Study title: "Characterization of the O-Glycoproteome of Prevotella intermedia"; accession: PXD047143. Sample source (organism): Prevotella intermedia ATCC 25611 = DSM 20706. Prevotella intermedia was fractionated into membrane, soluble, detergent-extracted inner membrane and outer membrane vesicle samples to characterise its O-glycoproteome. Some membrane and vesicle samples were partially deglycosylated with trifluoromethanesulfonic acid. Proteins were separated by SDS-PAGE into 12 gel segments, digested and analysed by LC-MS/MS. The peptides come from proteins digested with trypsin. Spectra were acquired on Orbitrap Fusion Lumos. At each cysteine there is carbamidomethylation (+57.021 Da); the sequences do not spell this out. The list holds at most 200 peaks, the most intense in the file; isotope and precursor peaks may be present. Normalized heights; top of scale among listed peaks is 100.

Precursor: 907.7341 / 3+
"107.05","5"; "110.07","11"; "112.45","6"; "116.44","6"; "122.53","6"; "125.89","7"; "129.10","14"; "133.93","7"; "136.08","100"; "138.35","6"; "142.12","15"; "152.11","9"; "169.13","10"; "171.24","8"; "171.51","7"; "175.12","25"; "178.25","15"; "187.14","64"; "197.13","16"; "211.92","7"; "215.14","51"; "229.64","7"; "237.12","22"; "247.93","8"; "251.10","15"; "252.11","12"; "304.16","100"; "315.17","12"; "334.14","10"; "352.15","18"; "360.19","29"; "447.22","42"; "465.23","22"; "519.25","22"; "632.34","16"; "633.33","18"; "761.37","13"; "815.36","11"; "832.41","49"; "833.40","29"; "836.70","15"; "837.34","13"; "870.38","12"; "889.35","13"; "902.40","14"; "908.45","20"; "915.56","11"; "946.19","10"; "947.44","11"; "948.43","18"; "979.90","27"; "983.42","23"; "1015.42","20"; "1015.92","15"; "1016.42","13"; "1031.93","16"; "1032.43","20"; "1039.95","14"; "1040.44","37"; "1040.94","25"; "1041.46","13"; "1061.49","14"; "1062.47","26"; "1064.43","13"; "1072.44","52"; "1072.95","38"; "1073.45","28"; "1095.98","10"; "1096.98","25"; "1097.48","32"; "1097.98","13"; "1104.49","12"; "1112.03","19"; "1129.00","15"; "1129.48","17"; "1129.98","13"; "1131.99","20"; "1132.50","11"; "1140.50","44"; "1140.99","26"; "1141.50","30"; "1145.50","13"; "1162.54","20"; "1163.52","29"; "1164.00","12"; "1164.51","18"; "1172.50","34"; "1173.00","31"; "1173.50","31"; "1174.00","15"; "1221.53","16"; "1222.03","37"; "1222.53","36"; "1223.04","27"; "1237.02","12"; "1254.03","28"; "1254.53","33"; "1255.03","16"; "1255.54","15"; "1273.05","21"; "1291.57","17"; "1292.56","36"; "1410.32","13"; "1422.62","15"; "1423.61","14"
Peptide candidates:
1. LTYSINAM(ox)HN(deam)HMETNDAEITNER [0.65]
2. LTYSINAMHN(deam)HM(ox)ETNDAEITNER [0.05]
3. LTYSINAM(ox)HNHMETN(deam)DAEITNER [0.05]
4. LTYSINAMHN(deam)H(ox)METNDAEITNER [0.05]
The peaks do not settle the modification site.
Measured neutral mass: 2720.180 Da
Peaks accounted for, taking the likeliest candidate:
175.12 → y1 +R
304.16 → y2 +E
519.25 → y4 +TN
632.34 → y5 +I
761.37 → y6 +E
832.41 → y7 +A
947.44 → y8 +D
1061.49 → y9 +N
1162.54 → y10 +T
1291.57 → y11 +E
1422.62 → y12 +M
979.90 → y16^2+
1015.42 → y17^2+ +A
1072.44 → y18^2+ +N
1172.50 → y20^2+ +SI
1254.03 → y21^2+ +Y
215.14 → b2 +LT
465.23 → b4 +YS
983.42 → y17-CH4SO^2+
1040.44 → y18-CH4SO^2+
1140.50 → y20-CH4SO^2+
1222.03 → y21-CH4SO^2+
197.13 → b2-H2O
360.19 → b3-H2O
447.22 → b4-H2O
1145.50 → b10-NH3
187.14 → a2
251.10 → int. YS
334.14 → int. TYS-H2O
352.15 → int. TYS
110.07 → imm. H
136.08 → imm. Y
1015.92 → y17^2+ 13C
1016.42 → y17^2+ 13C2
1040.94 → y18-CH4SO^2+ 13C
1072.95 → y18^2+ 13C
1073.45 → y18^2+ 13C2
1140.99 → y20-CH4SO^2+ 13C
1141.50 → y20-CH4SO^2+ 13C2
1173.00 → y20^2+ 13C
1173.50 → y20^2+ 13C2
1174.00 → y20^2+ 13C3
1222.53 → y21-CH4SO^2+ 13C
1223.04 → y21-CH4SO^2+ 13C2
1254.53 → y21^2+ 13C
1255.03 → y21^2+ 13C2
1255.54 → y21^2+ 13C3
1423.61 → y12 13C